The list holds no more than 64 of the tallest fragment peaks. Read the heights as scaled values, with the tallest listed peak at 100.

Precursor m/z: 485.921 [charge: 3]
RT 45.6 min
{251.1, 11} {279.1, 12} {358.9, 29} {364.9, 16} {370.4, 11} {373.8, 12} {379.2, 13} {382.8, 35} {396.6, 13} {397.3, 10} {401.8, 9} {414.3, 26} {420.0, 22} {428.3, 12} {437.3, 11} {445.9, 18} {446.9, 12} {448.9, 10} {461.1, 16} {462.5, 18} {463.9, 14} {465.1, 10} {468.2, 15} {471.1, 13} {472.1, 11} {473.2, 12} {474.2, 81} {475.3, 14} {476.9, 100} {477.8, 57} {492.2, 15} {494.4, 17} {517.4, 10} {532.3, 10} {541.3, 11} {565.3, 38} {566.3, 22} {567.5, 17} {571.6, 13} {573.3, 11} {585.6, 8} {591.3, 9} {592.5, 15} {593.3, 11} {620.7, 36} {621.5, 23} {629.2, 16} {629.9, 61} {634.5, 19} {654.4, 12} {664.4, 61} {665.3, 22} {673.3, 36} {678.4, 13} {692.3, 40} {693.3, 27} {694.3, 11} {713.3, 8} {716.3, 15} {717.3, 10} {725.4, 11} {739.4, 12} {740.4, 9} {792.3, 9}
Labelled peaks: y7++ (414.3), y4 (494.4), b10++ (517.4), b5 (532.3), y5 (565.3), b6 (629.2), y11++ (634.5), y6 (664.4), y6 13C (665.3), b7 (792.3)
Ranking: {"STTQNPYVAALYK": 0.99}
Monoisotopic mass: 1454.7405 Da; Bonds covered: 7 of 12; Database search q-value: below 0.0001; Protein: Phospholipid phosphatase 3 (Plpp3, Q99JY8); Residues: 117-129; Species: Mus musculus; Observed mass: 1454.741 Da; Residues the ladder does not order: S1-T2, T3-N5, L11-K13

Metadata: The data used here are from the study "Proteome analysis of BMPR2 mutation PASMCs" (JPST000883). Species sampled: Mus musculus. Digestion protease: trypsin. Note that the instrument was Orbitrap Fusion ETD. Fragment masses are of low resolution, good to about 0.5 m/z.